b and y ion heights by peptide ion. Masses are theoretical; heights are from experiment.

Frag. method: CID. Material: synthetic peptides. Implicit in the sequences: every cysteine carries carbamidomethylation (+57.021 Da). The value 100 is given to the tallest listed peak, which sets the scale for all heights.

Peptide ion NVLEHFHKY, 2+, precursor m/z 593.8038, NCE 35
	182.081 [2] "y1"
	214.119 [7] "b2"
	297.156 [1] "b5++"
	310.176 [17] "y2"
	327.203 [8] "b3"
	366.185 [2] "y5++"
	370.690 [1] "b6++"
	430.706 [2] "y6++"
	439.219 [3] "b7++"
	447.235 [11] "y3"
	456.245 [4] "b4"
	487.248 [27] "y7++"
	503.267 [100] "b8++"
	536.782 [5] "y8++"
	594.303 [1] "y4"
	731.362 [15] "y5"
	740.373 [9] "b6"
	860.405 [16] "y6"
	877.432 [22] "b7"
	973.489 [26] "y7"
	1005.526 [2] "b8"
	1072.557 [1] "y8"

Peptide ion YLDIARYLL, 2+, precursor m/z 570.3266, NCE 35
	245.186 [3] "y2"
	277.155 [15] "b2"
	318.197 [1] "y5++"
	392.182 [15] "b3"
	408.249 [3] "y3"
	432.253 [1] "y7++"
	448.237 [13] "b7++"
	488.795 [1] "y8++"
	504.779 [100] "b8++"
	505.266 [100] "b4"
	564.350 [6] "y4"
	576.303 [1] "b5"
	635.388 [26] "y5"
	732.404 [8] "b6"
	748.472 [9] "y6"
	863.499 [46] "y7"
	895.467 [18] "b7"
	976.583 [1] "y8"
	1008.551 [20] "b8"

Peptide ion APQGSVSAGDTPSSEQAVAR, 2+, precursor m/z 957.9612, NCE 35
	297.156 [1] "b3"
	345.224 [3] "y3"
	354.177 [3] "b4"
	416.262 [3] "y4"
	441.209 [4] "b5"
	523.267 [3] "y10++"
	540.278 [12] "b6"
	544.320 [8] "y5"
	609.291 [5] "y12++"
	627.310 [7] "b7"
	644.810 [1] "y13++"
	673.363 [5] "y6"
	688.326 [1] "y14++"
	698.347 [12] "b8"
	755.368 [4] "b9"
	760.395 [9] "y7"
	781.376 [3] "y16++"
	847.427 [5] "y8"
	870.395 [41] "b10"
	873.916 [13] "y18++"
	922.443 [23] "y19++"
	944.480 [97] "y9"
	971.443 [9] "b11"
	1045.527 [79] "y10"
	1068.496 [1] "b12"
	1155.528 [1] "b13"
	1160.554 [19] "y11"
	1217.576 [98] "y12"
	1242.560 [1] "b14"
	1288.613 [47] "y13"
	1371.602 [6] "b15"
	1375.645 [100] "y14"
	1474.713 [15] "y15"
	1499.661 [4] "b16"
	1561.745 [8] "y16"
	1570.698 [3] "b17"
	1618.767 [18] "y17"
	1669.766 [12] "b18"
	1740.803 [5] "b19"
	1746.825 [5] "y18"

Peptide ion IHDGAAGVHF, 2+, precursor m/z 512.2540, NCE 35
	166.086 [10] "y1"
	251.150 [54] "b2"
	283.140 [1] "b6++"
	301.158 [1] "y6++"
	303.145 [18] "y2"
	361.185 [1] "b8++"
	366.177 [17] "b3"
	387.182 [1] "y8++"
	402.214 [3] "y3"
	423.199 [3] "b4"
	429.714 [65] "b9++"
	455.712 [100] "y9++"
	459.235 [8] "y4"
	494.236 [36] "b5"
	530.272 [7] "y5"
	565.273 [5] "b6"
	601.309 [4] "y6"
	622.294 [2] "b7"
	658.331 [24] "y7"
	721.363 [23] "b8"
	773.358 [94] "y8"
	858.422 [5] "b9"
	910.417 [2] "y9"

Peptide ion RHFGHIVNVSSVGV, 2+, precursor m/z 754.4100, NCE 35
	274.176 [5] "y3"
	294.167 [7] "b2"
	361.208 [1] "y4"
	424.238 [5] "b7++"
	441.236 [11] "b3"
	448.240 [2] "y5"
	481.259 [27] "b8++"
	498.257 [6] "b4"
	530.794 [28] "b9++"
	534.296 [3] "y11++"
	547.309 [8] "y6"
	574.310 [11] "b10++"
	607.830 [1] "y12++"
	617.826 [19] "b11++"
	635.316 [16] "b5"
	661.352 [9] "y7"
	667.360 [30] "b12++"
	676.359 [11] "y13++"
	695.871 [100] "b13++"
	748.400 [7] "b6"
	847.469 [23] "b7"
	873.504 [1] "y9"
	961.511 [7] "b8"
	1010.563 [1] "y10"
	1060.580 [18] "b9"
	1067.584 [2] "y11"
	1147.612 [3] "b10"
	1214.653 [5] "y12"
	1234.644 [4] "b11"

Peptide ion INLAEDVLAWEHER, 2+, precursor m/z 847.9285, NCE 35
	304.162 [5] "y2"
	341.218 [7] "b3"
	412.255 [4] "b4"
	441.220 [26] "y3"
	470.735 [2] "y7++"
	520.270 [2] "y8++"
	541.298 [4] "b5"
	570.263 [47] "y4"
	577.783 [2] "y9++"
	642.304 [13] "y10++"
	656.325 [12] "b6"
	677.823 [18] "y11++"
	696.351 [3] "b12++"
	734.365 [41] "y12++"
	755.393 [23] "b7"
	756.342 [92] "y5"
	791.386 [26] "y13++"
	827.379 [100] "y6"
	868.477 [9] "b8"
	939.515 [15] "b9"
	940.464 [87] "y7"
	1039.532 [36] "y8"
	1125.594 [12] "b10"
	1154.559 [34] "y9"
	1254.636 [7] "b11"
	1283.601 [29] "y10"
	1354.639 [17] "y11"
	1391.695 [8] "b12"
	1467.723 [6] "y12"
	1520.738 [9] "b13"
	1581.766 [1] "y13"

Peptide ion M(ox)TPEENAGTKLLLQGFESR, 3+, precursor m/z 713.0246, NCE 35
	249.090 [4] "b2"
	262.151 [2] "y2"
	269.635 [1] "y4++"
	298.145 [1] "y5++"
	346.143 [1] "b3"
	362.175 [1] "y6++"
	391.194 [1] "y3"
	418.717 [1] "y7++"
	475.186 [1] "b4"
	475.259 [1] "y8++"
	531.801 [1] "y9++"
	538.240 [3] "b10++"
	538.262 [3] "y4"
	595.283 [13] "y5"
	604.228 [1] "b5"
	646.372 [2] "y11++"
	651.324 [4] "b12++"
	674.883 [4] "y12++"
	710.401 [1] "y13++"
	718.271 [1] "b6"
	723.342 [8] "y6"
	767.423 [4] "y14++"
	771.895 [5] "b14++"
	789.308 [1] "b7"
	800.406 [2] "b15++"
	831.944 [2] "y15++"
	836.426 [9] "y7"
	846.330 [1] "b8"
	896.465 [3] "y16++"
	938.461 [2] "b17++"
	944.992 [100] "y17++"
	947.378 [3] "b9"
	949.510 [4] "y8"
	981.977 [1] "b18++"
	995.516 [2] "y18++"
	1062.594 [2] "y9"
	1075.472 [1] "b10"
	1188.557 [1] "b11"
	1190.689 [1] "y10"
	1301.641 [1] "b12"
	1348.758 [1] "y12"
	1414.725 [1] "b13"
	1599.805 [1] "b15"

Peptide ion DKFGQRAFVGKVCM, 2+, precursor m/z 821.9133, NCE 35
	244.129 [1] "b2"
	310.089 [12] "y2"
	391.198 [3] "b3"
	402.212 [2] "b7++"
	409.157 [8] "y3"
	448.219 [1] "b4"
	456.228 [1] "y8++"
	475.746 [2] "b8++"
	525.280 [7] "b9++"
	534.278 [1] "y9++"
	537.252 [9] "y4"
	553.791 [4] "b10++"
	576.278 [3] "b5"
	594.274 [28] "y5"
	598.307 [2] "y10++"
	617.838 [21] "b11++"
	626.818 [6] "y11++"
	667.372 [85] "b12++"
	693.342 [15] "y6"
	700.352 [21] "y12++"
	732.379 [10] "b6"
	747.388 [54] "b13++"
	764.400 [100] "y13++"
	803.416 [32] "b7"
	840.411 [4] "y7"
	911.448 [5] "y8"
	950.484 [19] "b8"
	1049.553 [54] "b9"
	1067.549 [7] "y9"
	1106.574 [10] "b10"
	1195.607 [3] "y10"
	1234.669 [31] "b11"
	1252.629 [9] "y11"
	1333.738 [24] "b12"
	1399.697 [5] "y12"
	1493.768 [1] "b13"

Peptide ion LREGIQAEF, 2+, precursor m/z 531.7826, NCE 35
	166.086 [11] "y1"
	270.192 [6] "b2"
	285.174 [1] "b5++"
	295.129 [5] "y2"
	349.203 [1] "b6++"
	366.166 [7] "y3"
	384.722 [7] "b7++"
	399.235 [3] "b3"
	449.243 [100] "b8++"
	456.257 [1] "b4"
	475.241 [1] "y8++"
	494.225 [9] "y4"
	569.341 [17] "b5"
	607.309 [1] "y5"
	664.330 [1] "y6"
	697.399 [29] "b6"
	768.436 [28] "b7"
	793.373 [7] "y7"
	897.479 [38] "b8"
	949.474 [1] "y8"

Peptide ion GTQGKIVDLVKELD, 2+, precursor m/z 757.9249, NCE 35
	247.129 [1] "y2"
	287.135 [1] "b3"
	344.156 [2] "b4"
	376.171 [3] "y3"
	400.219 [1] "b8++"
	416.227 [1] "y7++"
	456.761 [2] "b9++"
	472.251 [5] "b5"
	504.266 [52] "y4"
	506.295 [3] "b10++"
	522.303 [1] "y9++"
	570.343 [4] "b11++"
	585.336 [21] "b6"
	586.350 [7] "y10++"
	603.335 [30] "y5"
	614.861 [3] "y11++"
	634.864 [34] "b12++"
	678.890 [10] "y12++"
	684.404 [24] "b7"
	691.406 [100] "b13++"
	716.419 [29] "y6"
	729.414 [12] "y13++"
	799.431 [31] "b8"
	831.446 [16] "y7"
	912.515 [16] "b9"
	930.514 [16] "y8"
	1011.583 [69] "b10"
	1043.598 [13] "y9"
	1139.678 [12] "b11"
	1171.693 [2] "y10"
	1228.715 [6] "y11"
	1268.721 [2] "b12"
	1356.773 [1] "y12"
	1381.805 [1] "b13"
	1457.821 [1] "y13"

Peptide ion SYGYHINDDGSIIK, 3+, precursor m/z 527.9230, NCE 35
	187.144 [1] "y3++"
	251.103 [5] "b2"
	259.171 [1] "y5++"
	260.197 [1] "y2"
	308.124 [1] "b3"
	316.684 [1] "y6++"
	361.169 [1] "b6++"
	373.281 [1] "y3"
	374.198 [1] "y7++"
	418.190 [1] "b7++"
	431.219 [1] "y8++"
	460.313 [1] "y4"
	471.187 [1] "b4"
	475.704 [1] "b8++"
	487.761 [1] "y9++"
	517.334 [1] "y5"
	533.217 [1] "b9++"
	556.291 [2] "y10++"
	561.728 [1] "b10++"
	605.244 [1] "b11++"
	608.246 [1] "b5"
	632.361 [1] "y6"
	637.822 [2] "y11++"
	661.786 [1] "b12++"
	666.333 [100] "y12++"
	718.328 [1] "b13++"
	721.330 [1] "b6"
	747.388 [3] "y7"
	747.865 [3] "y13++"
	835.373 [1] "b7"
	861.431 [1] "y8"
	950.400 [1] "b8"
	974.515 [1] "y9"
	1065.427 [1] "b9"
	1209.481 [1] "b11"
	1322.565 [1] "b12"

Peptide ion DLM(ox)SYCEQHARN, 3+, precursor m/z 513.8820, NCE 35
	229.118 [11] "b2"
	249.133 [1] "y4++"
	289.162 [1] "y2"
	313.162 [1] "y5++"
	360.199 [2] "y3"
	376.154 [12] "b3"
	377.683 [4] "y6++"
	457.698 [21] "y7++"
	463.186 [4] "b4"
	497.258 [5] "y4"
	539.230 [26] "y8++"
	582.746 [100] "y9++"
	625.316 [2] "y5"
	626.242 [2] "b10++"
	626.249 [2] "b5"
	656.264 [95] "y10++"
	704.293 [4] "b11++"
	712.806 [1] "y11++"
	754.359 [1] "y6"
	786.280 [1] "b6"
	914.390 [1] "y7"
	915.322 [1] "b7"
	1043.381 [1] "b8"
	1077.453 [1] "y8"